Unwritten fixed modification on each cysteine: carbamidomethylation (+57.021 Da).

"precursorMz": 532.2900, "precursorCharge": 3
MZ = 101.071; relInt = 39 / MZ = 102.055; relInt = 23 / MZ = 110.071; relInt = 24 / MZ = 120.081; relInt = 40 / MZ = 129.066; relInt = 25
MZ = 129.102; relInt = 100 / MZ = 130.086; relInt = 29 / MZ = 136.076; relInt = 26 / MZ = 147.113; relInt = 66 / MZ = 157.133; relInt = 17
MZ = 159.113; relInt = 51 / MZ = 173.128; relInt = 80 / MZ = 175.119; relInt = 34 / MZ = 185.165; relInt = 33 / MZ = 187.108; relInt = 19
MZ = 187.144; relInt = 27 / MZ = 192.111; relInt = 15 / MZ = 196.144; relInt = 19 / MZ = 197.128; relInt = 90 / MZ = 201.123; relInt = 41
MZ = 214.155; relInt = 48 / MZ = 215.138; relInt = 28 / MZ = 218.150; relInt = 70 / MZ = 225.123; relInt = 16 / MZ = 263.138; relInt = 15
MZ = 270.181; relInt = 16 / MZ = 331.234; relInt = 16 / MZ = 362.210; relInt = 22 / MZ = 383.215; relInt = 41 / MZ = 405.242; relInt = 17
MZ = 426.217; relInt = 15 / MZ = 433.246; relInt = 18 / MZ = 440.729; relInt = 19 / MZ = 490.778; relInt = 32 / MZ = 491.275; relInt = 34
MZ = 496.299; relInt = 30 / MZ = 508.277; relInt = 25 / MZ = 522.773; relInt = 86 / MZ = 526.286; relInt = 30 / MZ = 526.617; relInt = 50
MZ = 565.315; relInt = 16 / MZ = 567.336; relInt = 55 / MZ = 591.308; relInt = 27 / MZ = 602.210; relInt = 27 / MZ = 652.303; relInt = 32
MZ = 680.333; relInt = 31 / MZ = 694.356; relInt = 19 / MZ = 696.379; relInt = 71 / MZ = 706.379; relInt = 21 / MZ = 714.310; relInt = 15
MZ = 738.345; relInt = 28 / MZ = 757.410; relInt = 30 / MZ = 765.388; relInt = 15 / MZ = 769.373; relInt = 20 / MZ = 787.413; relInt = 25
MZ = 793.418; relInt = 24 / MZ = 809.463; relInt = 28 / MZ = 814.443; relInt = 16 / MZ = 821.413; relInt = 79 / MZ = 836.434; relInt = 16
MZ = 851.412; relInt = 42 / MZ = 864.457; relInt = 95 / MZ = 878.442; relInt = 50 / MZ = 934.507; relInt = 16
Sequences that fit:
1. QDDKLSVLEAIHAR 90%
Modifications: none | Calculated mass: 1593.8475 Da | Mass error: +0.4 ppm | Intensity explained: 21% | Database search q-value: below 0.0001 | Precursor neutral mass: 1593.848 Da
Peak identities: {"y6": 696.379, "y5": 567.336, "parent-17(3+)": 526.617, "y3": 383.215, "a1": 101.071, "y1": 175.119, "y4": 496.299, "parent-18(3+)": 526.286, "y7": 809.463, "imm. H": 110.071, "imm. E": 102.055, "b7-17": 769.373, "y3(2+)": 192.111}

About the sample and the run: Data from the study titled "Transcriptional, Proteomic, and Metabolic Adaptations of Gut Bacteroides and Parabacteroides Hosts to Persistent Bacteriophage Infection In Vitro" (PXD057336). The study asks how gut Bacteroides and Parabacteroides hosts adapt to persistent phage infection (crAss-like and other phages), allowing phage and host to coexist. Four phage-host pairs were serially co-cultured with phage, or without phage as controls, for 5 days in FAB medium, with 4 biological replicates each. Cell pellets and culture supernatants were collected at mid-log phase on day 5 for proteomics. The sample was digested using trypsin. Peptides were fragmented with HCD and the spectra were recorded on Orbitrap Exploris 480.